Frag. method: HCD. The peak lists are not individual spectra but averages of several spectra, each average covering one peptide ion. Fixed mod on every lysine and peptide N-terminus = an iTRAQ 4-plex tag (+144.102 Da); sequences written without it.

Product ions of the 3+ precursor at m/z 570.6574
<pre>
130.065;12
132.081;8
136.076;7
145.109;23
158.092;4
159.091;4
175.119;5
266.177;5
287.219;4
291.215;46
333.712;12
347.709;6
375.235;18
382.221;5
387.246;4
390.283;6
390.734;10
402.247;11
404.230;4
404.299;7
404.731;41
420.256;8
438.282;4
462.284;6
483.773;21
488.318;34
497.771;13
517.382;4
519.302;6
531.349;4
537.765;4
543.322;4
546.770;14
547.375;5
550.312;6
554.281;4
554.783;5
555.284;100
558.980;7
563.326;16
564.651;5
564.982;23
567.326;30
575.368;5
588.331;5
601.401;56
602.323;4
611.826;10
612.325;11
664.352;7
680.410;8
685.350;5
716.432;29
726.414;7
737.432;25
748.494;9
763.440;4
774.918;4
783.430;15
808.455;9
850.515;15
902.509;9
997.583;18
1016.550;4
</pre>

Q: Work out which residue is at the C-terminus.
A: Arginine, symbol R.

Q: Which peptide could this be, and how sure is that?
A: NKYNWDILSIR (0.99)

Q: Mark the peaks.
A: Imm-Y at 136.08, cleaved tag at 145.11, y(1)-NH3 at 158.09, Imm-W at 159.09, y(1) at 175.12, b(2)++ at 266.18, b(3)++ at 347.71, y(3) at 375.24, b(4)++ at 404.73, y(4) at 488.32, b(5)++ at 497.77, b(2) at 531.35, b(6)-NH3++ at 546.77, internal KYN at 550.31, b(6)++ at 555.28, prec-H2O+++ at 564.65, prec-NH3+++ at 564.98, y(5) at 601.40, b(7)++ at 611.83, b(7)++ iso1 at 612.33, y(6) at 716.43, y(10)++ at 726.41, b(4) at 808.46, y(7) at 902.51, y(8) at 1016.55

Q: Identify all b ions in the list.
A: b2, b3, b4, b5, b6 and b7.

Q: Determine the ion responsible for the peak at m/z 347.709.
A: m/z 347.709 = b(3)++; the first 3 residues (NKY), charge 2+.

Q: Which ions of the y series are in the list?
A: y1, y3, y4, y5, y6, y7, y8 and y10.